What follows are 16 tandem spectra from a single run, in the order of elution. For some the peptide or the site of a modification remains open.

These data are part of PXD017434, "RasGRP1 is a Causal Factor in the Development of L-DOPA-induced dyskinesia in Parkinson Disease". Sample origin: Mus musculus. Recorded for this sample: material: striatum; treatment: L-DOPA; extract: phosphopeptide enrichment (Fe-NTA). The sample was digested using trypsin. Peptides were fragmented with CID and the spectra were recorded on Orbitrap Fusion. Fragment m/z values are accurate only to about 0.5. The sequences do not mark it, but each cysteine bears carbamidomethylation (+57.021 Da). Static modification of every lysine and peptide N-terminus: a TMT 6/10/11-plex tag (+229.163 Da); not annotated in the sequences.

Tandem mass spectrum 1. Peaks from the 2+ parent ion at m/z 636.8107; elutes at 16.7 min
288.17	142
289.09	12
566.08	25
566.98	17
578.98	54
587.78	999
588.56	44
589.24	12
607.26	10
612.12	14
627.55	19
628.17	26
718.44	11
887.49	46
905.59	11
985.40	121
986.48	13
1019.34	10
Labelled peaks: {"y2": 288.17, "b6": 985.40, "b6-H3PO4": 887.49, "parent-H3PO4++": 587.78, "b6 M+1": 986.48}
Suggested sequence: RTSS(ph)EDLR (prob. 0.35) or RTS(ph)SEDLR (prob. 0.25) or RT(ph)SSEDLR (prob. 0.25)

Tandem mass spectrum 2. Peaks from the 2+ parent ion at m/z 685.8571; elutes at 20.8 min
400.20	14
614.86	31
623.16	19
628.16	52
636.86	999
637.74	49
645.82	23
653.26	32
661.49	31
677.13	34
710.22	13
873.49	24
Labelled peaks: {"y3": 661.49, "y5": 873.49, "b4": 710.22, "b2-H3PO4": 400.20, "parent-H3PO4++": 636.86, "parent-H2O++": 677.13}
Suggested sequence: TS(ph)PDREK (prob. 0.75) or T(ph)SPDREK (prob. 0.15)

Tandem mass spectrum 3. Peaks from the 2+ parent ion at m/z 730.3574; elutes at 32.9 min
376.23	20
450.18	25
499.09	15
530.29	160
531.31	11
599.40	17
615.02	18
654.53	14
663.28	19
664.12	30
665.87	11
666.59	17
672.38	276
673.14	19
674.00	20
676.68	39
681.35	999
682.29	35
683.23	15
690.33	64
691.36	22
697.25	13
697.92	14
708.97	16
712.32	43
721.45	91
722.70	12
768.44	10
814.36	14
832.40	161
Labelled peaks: {"y1": 376.23, "y3": 530.29, "y4-H3PO4": 599.40, "b6-H3PO4": 832.40, "parent-H3PO4++": 681.35, "parent-H2O++": 721.45, "y3 M+1": 531.31}
Suggested sequence: ESTESS(ph)PGK (prob. 0.90)

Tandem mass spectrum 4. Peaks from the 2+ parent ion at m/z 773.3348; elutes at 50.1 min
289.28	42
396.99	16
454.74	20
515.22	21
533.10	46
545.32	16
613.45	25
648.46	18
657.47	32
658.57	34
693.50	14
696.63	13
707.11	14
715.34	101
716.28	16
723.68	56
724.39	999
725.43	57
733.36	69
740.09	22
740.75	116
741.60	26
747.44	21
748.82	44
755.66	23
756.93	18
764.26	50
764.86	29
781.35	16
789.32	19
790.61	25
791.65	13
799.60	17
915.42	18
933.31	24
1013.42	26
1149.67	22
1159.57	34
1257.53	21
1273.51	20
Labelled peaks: {"y3": 289.28, "y5": 533.10, "y7": 747.44, "y9": 933.31, "y11": 1149.67, "b3": 613.45, "b7": 1013.42, "b9": 1257.53, "b9-H3PO4": 1159.57, "b11-H3PO4": 1273.51, "parent-H3PO4++": 724.39}
Suggested sequence: S(ph)SESVVDEDGGR (prob. 0.90) or SS(ph)ESVVDEDGGR (prob. 0.10)

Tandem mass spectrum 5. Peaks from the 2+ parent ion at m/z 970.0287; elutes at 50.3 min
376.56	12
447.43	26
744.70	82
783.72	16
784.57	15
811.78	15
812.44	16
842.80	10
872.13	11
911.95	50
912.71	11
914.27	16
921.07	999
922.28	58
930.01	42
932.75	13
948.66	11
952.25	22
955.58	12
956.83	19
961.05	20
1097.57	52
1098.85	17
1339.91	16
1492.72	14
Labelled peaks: {"y2": 447.43, "y5": 744.70, "b7-H3PO4": 1097.57, "parent-H3PO4++": 921.07, "parent-H2O++": 961.05}
Suggested sequence: SPGEAKS(ph)PAEAK (prob. 0.85) or S(ph)PGEAKSPAEAK (prob. 0.05)

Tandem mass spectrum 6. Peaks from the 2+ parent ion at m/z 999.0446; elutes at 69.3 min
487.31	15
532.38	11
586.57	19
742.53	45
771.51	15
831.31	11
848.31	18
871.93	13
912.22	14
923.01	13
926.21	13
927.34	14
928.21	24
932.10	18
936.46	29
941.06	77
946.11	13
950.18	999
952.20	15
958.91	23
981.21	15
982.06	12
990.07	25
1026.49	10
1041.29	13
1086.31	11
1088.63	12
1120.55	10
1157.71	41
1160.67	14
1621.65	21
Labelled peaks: {"y2": 532.38, "y4": 742.53, "b2": 487.31, "b9": 1088.63, "b13": 1621.65, "b10-H3PO4": 1157.71, "parent-H3PO4++": 950.18, "parent-H2O++": 990.07}
Suggested sequence: QEVTGSSAVS(ph)PIRK (prob. 0.90)

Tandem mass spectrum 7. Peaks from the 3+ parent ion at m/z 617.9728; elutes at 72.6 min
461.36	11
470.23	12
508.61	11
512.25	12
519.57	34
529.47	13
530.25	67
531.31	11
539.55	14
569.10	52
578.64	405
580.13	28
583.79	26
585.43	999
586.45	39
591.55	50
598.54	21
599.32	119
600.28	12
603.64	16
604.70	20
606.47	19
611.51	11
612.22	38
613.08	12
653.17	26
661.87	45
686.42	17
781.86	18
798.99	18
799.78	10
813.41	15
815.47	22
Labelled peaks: {"y4": 815.47, "y7++": 578.64, "y8++": 661.87, "b3": 530.25, "b8++": 583.79, "b4-H3PO4": 599.32, "parent-H3PO4+++": 585.43, "b3 M+1": 531.31, "b4-H3PO4 M+1": 600.28}
Suggested sequence: GQDS(ph)PSREFYK (prob. 0.85) or GQDSPS(ph)REFYK (prob. 0.10)

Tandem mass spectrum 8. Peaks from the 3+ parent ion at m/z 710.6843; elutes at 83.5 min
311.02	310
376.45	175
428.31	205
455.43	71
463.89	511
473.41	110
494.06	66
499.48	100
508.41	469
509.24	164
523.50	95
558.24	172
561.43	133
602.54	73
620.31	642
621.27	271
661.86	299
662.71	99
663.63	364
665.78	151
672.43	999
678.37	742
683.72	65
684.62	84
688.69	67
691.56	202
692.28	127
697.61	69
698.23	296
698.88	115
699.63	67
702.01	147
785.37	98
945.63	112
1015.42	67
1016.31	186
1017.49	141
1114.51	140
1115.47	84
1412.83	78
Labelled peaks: {"y5": 620.31, "y5++": 311.02, "y8": 1016.31, "y12++": 672.43, "y14++": 785.37, "b3": 561.43, "b8": 1015.42, "b8++": 508.41, "b9": 1114.51, "b11++": 665.78, "b12-H3PO4": 1412.83, "b8-H2O++ or y8-H2O++": 499.48, "y9++ or b9++": 558.24, "parent-H3PO4+++": 678.37, "y5 M+1": 621.27, "y8 M+1": 1017.49}
Suggested sequence: LSMPQSAAVNTT(ph)PPHNR (prob. 0.80) or LSMPQSAAVNT(ph)TPPHNR (prob. 0.10)

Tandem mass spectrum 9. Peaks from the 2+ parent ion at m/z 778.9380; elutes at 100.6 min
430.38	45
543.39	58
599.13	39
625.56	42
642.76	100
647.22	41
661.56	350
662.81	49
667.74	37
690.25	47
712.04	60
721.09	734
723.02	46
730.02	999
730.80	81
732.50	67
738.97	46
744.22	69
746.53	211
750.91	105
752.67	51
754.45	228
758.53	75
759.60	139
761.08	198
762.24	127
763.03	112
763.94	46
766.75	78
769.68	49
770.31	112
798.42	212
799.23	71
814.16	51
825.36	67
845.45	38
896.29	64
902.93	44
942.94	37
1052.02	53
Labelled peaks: {"y4": 661.56, "b2": 430.38, "b3": 543.39, "b4": 642.76, "b6-H3PO4": 798.42, "parent-H3PO4++": 730.02, "parent-H2O++": 770.31, "b6-H3PO4 M+1": 799.23}
Suggested sequence: SLLVSS(ph)PSTK (prob. 0.70) or SLLVS(ph)SPSTK (prob. 0.25)

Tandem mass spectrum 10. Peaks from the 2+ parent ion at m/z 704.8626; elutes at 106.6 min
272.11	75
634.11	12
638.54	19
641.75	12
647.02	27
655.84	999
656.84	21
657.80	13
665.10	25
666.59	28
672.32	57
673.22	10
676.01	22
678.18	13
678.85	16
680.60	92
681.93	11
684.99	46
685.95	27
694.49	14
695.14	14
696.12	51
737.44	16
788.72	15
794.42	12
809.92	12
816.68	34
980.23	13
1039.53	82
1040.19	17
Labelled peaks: {"y2": 272.11, "b9-H3PO4": 1039.53, "parent-H3PO4++": 655.84}
Suggested sequence: GPLASPAFS(ph)PR (prob. 0.85) or other (prob. 0.15)

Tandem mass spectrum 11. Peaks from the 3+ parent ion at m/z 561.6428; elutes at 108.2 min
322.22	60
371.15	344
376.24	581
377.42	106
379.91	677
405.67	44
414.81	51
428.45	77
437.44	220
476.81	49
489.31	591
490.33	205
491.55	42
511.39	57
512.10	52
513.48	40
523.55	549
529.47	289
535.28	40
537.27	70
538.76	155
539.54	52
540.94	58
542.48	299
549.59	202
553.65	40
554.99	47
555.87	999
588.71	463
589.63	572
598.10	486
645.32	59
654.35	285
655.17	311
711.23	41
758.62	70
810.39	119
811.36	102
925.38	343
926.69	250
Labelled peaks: {"y1": 376.24, "y2": 489.31, "y5++": 379.91, "y6++": 437.44, "b4": 711.23, "b5": 810.39, "b5++": 405.67, "b6": 925.38, "b9++": 598.10, "b10++": 654.35, "b8-H3PO4++": 513.48, "b9-H2O++": 588.71, "b10-H2O++": 645.32, "parent-H2O+++": 555.87, "y1 M+1": 377.42, "y2 M+1": 490.33}
Suggested sequence: SQS(ph)VVDPTALK (prob. 0.75) or S(ph)QSVVDPTALK (prob. 0.25)

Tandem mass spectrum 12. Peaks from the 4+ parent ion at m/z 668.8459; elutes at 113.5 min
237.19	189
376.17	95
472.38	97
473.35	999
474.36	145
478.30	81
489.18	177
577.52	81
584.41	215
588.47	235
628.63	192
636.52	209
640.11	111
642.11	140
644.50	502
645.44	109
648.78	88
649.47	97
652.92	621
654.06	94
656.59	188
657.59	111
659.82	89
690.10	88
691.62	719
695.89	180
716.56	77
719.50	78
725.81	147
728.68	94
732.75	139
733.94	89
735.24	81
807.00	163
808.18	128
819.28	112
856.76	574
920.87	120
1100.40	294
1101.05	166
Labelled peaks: {"y1": 376.17, "y2": 473.35, "y2++": 237.19, "y3": 588.47, "y11++": 695.89, "b6++": 584.41, "b7++": 642.11, "b8++": 691.62, "b9++": 735.24, "b11++": 807.00, "b12++": 856.76, "b13++": 920.87, "parent-H3PO4++++": 644.50, "y2 M+1": 474.36}
Suggested sequence: LSKS(ph)NVDVSSGVEDEDPK (prob. 0.60) or LS(ph)KSNVDVSSGVEDEDPK (prob. 0.35)

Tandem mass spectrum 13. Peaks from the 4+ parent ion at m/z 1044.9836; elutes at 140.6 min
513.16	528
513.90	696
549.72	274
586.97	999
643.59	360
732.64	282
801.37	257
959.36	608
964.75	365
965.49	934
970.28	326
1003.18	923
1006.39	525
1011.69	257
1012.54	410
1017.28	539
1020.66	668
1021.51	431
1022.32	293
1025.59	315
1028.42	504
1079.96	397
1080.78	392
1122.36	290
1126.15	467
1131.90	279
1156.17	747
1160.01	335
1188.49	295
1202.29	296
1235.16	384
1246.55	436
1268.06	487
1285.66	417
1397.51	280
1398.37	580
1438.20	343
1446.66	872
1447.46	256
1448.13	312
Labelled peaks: {"y4": 732.64, "y6": 959.36, "y16++": 1131.90, "y21++": 1398.37, "y22++": 1446.66, "b7": 1025.59, "b7++": 513.16, "b8++": 586.97, "b9": 1285.66, "b9++": 643.59, "b29+++": 1235.16, "b30+++": 1268.06, "b29-H3PO4+++": 1202.29, "parent-H3PO4++++": 1020.66}
Suggested sequence: LHESEEAFIPDDSSQYRT(ph)PS(ph)PGEQQQVQEVK (prob. 0.30) or LHESEEAFIPDDS(ph)SQYRTPS(ph)PGEQQQVQEVK (prob. 0.15) or LHESEEAFIPDDSS(ph)QYRTPS(ph)PGEQQQVQEVK (prob. 0.15) or LHESEEAFIPDDS(ph)SQYRT(ph)PSPGEQQQVQEVK (prob. 0.05) or other (prob. 0.35)

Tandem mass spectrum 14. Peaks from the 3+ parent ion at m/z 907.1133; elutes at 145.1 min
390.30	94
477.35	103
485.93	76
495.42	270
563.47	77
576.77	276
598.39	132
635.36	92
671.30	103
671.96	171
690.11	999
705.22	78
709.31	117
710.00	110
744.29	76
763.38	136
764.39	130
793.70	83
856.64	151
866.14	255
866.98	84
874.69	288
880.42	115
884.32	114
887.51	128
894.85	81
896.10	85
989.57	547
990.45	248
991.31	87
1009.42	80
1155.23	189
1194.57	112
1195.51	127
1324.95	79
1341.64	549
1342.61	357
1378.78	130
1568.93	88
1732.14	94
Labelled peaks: {"y2": 477.35, "y4": 635.36, "y7": 989.57, "y7++": 495.42, "y8++": 576.77, "y10": 1378.78, "y10++": 690.11, "y11++": 763.38, "y19++": 1195.51, "b6": 880.42, "b7": 1009.42, "b9": 1194.57, "b10": 1341.64, "b10++": 671.30, "b13++": 866.14, "b4-H3PO4": 598.39, "parent-H3PO4+++": 874.69, "y7 M+1": 990.45, "b10 M+1": 1342.61}
Suggested sequence: TVS(ph)VPSEGQFPEYPQEGTTK (prob. 0.80) or T(ph)VSVPSEGQFPEYPQEGTTK (prob. 0.10) or TVSVPS(ph)EGQFPEYPQEGTTK (prob. 0.10)

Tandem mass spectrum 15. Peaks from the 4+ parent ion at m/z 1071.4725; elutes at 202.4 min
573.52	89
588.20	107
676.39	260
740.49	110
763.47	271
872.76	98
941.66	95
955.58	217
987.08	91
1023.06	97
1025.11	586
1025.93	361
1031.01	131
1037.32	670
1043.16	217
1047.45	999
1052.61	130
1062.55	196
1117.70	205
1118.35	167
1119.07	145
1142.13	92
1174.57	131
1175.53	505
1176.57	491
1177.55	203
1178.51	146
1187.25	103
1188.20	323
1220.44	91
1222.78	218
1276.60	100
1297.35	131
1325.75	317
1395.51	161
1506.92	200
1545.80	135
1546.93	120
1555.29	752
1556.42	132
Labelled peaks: {"y5": 573.52, "y6": 740.49, "y11": 1395.51, "y18++": 1118.35, "y30+++": 1142.13, "y31+++": 1174.57, "b4": 676.39, "b5": 763.47, "b8": 1062.55, "b9": 1175.53, "b12": 1506.92, "b18++": 1025.11, "y27-H2O++": 1545.80, "y15++ or y25+++": 955.58, "parent-H3PO4++++": 1047.45}
Suggested sequence: EFGISPSDIPFSQGGGSRPDLS(ph)PSYDYDDFS(ph)PSITR (prob. 0.40) or EFGISPSDIPFSQGGGSRPDLSPS(ph)YDYDDFS(ph)PSITR (prob. 0.10) or EFGISPSDIPFSQGGGS(ph)RPDLSPSYDYDDFS(ph)PSITR (prob. 0.05) or EFGISPSDIPFS(ph)QGGGSRPDLSPSYDYDDFS(ph)PSITR (prob. 0.05) or other (prob. 0.40)

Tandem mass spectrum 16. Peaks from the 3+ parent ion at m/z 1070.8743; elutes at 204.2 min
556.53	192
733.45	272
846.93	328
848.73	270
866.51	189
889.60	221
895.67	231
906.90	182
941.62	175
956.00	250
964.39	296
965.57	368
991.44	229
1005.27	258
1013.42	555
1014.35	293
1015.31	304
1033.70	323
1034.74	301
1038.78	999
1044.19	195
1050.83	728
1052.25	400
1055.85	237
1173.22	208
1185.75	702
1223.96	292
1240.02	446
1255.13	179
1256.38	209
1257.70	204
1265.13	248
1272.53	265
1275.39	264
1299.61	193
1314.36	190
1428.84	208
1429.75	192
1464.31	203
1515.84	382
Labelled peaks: {"y7": 733.45, "y11": 1185.75, "y13": 1428.84, "y14": 1515.84, "y23++": 1173.22, "b5": 866.51, "b6": 965.57, "b14++": 848.73, "b16++": 956.00, "b17++": 1013.42, "b21++": 1240.02, "b22++": 1275.39, "y13 M+1": 1429.75}
Suggested sequence: TRS(ph)PDVISSASTALSQDIPEIASEALSR (prob. 0.35) or TRSPDVISSAS(ph)TALSQDIPEIASEALSR (prob. 0.15) or TRSPDVISSAST(ph)ALSQDIPEIASEALSR (prob. 0.15) or TRSPDVISS(ph)ASTALSQDIPEIASEALSR (prob. 0.10) or other (prob. 0.25)